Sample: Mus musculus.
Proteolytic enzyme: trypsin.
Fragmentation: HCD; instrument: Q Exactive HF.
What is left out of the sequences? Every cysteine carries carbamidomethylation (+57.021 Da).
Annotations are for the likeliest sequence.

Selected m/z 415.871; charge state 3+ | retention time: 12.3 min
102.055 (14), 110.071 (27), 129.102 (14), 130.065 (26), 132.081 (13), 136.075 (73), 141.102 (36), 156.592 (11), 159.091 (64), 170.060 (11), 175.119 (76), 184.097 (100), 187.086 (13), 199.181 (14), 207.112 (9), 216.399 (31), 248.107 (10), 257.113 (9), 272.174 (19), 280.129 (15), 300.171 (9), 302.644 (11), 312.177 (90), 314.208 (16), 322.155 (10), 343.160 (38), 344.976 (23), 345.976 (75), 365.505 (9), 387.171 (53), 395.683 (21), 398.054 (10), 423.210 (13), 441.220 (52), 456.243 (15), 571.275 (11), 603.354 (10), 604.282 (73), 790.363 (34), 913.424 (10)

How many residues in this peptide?
8 residues long.

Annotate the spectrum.
175.119  y1
312.177  y2
156.592  y2++
441.220  y3
604.282  y4
302.644  y4++
790.363  y5
395.683  y5++
343.160  b2
456.243  b3
423.210  y3-H2O
387.171  y5-NH3++
272.174  int IW-CO
300.171  int IW
102.055  E immonium
110.071  H immonium
136.075  Y immonium
159.091  W immonium

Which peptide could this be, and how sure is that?
- NK[+100.0160]IWYEHR (confidence 99%)

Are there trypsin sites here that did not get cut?
Missed sites: 0.

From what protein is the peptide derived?
Isocitrate dehydrogenase [NADP], mitochondrial (Idh2, P54071), residues 281 to 288.